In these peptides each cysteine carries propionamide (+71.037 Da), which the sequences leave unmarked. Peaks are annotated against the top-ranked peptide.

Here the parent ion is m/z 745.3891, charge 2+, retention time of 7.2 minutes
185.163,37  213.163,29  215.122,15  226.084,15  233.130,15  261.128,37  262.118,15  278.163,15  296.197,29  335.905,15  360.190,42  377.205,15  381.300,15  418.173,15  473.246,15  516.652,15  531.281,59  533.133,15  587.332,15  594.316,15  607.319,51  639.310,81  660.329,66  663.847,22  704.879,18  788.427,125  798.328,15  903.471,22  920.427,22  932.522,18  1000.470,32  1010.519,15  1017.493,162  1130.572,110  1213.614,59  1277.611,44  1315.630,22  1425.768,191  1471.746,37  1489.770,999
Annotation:
531.281: y4
660.329: y5 +E
788.427: y6 +K
903.471: y7 +D
1017.493: y8 +N
1130.572: y9 +L
1277.611: y10 +M(ox)
639.310: y10 2+
213.163: b2 +VL
360.190: b3 +M(ox)
587.332: b5 +LN
1315.630: b11
1000.470: y8-NH3
1213.614: y10-CH4SO
296.197: b3-CH4SO
185.163: a2
1489.770: precursor
Top hit: VLM(ox)LNDKENLER
Match confidence: confident, 99%
Formula: C62H108N18O22S; Calculated mass: 1488.7606 Da; Precursor error: +2.0 ppm; Bond coverage: 8 of 11; Organism: Dicentrarchus labrax; Stretches of unproven order: V1-L2, N9-E11

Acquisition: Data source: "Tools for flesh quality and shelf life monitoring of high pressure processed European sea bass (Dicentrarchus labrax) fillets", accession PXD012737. Organism: Dicentrarchus labrax. The sample: run type: pooled QC. The digestion used trypsin. The mass spectrometer was TripleTOF 5600.